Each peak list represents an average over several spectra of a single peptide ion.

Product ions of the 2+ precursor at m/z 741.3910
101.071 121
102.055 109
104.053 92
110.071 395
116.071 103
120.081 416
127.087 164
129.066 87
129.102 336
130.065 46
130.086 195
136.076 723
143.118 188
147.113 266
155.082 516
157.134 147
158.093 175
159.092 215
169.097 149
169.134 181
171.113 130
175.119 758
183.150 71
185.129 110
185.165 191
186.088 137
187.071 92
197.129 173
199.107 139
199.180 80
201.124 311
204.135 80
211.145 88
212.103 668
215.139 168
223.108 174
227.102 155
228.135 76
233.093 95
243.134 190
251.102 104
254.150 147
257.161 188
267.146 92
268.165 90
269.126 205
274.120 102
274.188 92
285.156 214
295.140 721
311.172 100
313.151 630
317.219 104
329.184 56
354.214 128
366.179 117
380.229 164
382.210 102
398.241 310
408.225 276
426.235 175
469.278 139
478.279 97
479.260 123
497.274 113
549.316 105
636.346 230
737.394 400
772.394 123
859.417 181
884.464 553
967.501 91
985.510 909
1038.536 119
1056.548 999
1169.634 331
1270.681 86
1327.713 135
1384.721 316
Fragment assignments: 175.119 (y1), 274.188 (y2), 478.279 (y4), 549.316 (y5), 636.346 (y6), 737.394 (y7), 884.464 (y8), 985.510 (y9), 1056.548 (y10), 1169.634 (y11), 1270.681 (y12), 1327.713 (y13), 1384.721 (y14), 155.082 (b2), 212.103 (b3), 313.151 (b4), 426.235 (b5), 497.274 (b6), 158.093 (y1-NH3), 257.161 (y2-NH3), 967.501 (y9-H2O), 1038.536 (y10-H2O), 295.140 (b4-H2O), 408.225 (b5-H2O), 479.260 (b6-H2O), 127.087 (a2), 285.156 (a4), 398.241 (a5), 469.278 (a6), 101.071 (internal AG-CO), 129.066 (internal AG), 157.134 (internal LA-CO), 185.129 (internal LA), 197.129 (internal TL-H2O), 215.139 (internal TL), 329.184 (internal GGTL), 120.081 (F immonium)
Putative peptide: PGGTLATFTSAGFVR (confidence 99%)
Modified residues: none | Explained intensity: 62% | Bonds covered: 13 of 14 | Species: Escherichia coli

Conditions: The sample originates from Escherichia coli. Spectra were acquired by HCD fragmentation.